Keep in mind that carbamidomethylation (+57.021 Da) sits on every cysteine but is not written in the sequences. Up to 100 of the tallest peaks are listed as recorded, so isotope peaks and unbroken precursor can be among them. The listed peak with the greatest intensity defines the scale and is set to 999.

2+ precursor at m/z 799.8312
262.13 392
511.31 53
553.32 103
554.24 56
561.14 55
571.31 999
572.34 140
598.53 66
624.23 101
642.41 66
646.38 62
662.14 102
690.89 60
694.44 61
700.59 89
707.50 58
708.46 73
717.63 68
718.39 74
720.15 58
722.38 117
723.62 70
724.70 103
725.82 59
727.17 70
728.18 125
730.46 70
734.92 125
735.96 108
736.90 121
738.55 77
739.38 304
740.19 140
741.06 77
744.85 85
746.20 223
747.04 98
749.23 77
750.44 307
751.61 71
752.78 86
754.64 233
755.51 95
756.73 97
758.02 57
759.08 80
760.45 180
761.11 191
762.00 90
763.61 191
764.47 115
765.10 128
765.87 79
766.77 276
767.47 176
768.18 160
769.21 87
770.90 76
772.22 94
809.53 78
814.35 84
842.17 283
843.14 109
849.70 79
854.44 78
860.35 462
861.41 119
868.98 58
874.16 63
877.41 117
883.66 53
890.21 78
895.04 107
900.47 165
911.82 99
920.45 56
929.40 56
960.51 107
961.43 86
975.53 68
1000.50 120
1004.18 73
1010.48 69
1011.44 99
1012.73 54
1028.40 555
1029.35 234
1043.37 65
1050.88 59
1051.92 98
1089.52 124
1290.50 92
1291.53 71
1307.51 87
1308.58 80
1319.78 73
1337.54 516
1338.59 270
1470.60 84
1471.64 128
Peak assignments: 262.13 is y2 +SR, 571.31 is y5 +PPD, 860.35 is y7 +CE, 975.53 is y8 +D, 1089.52 is y9 +N, 1307.51 is y10 +W[Dioxidation], 1470.60 is y11 +Y, 624.23 is b4, 739.38 is b5 +D, 1028.40 is b7 +CE, 1337.54 is b10 +PPD, 553.32 is y5-H2O, 1290.50 is y10-NH3, 722.38 is b5-NH3, 1010.48 is b7-H2O, 1011.44 is b7-NH3, 572.34 is y5 M+1, 740.19 is b5 M+1, 861.41 is y7 M+1, 1029.35 is b7 M+1, 1291.53 is y10-NH3 M+1, 1308.58 is y10 M+1, 1338.59 is b10 M+1
Proposed peptides:
* KYW[Dioxidation]NDCEPPDSR: 90%
Modifications: dioxidation on W3
Molecular formula: C67H95N19O25S
Calculated mass: 1597.6467 Da
Bonds covered: 7 of 11
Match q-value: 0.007
Order taken from the database: C6-E7, P8-D10, S11-R12

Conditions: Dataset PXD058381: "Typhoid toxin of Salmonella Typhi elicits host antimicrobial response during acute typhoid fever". Species sampled: Homo sapiens. The sample: material: blood plasma, immunodepleted of 14 abundant proteins. The digest was prepared with trypsin. Data were collected with CID fragmentation on LTQ Orbitrap Elite. Low-resolution MS/MS; allow 0.5 m/z on fragment masses.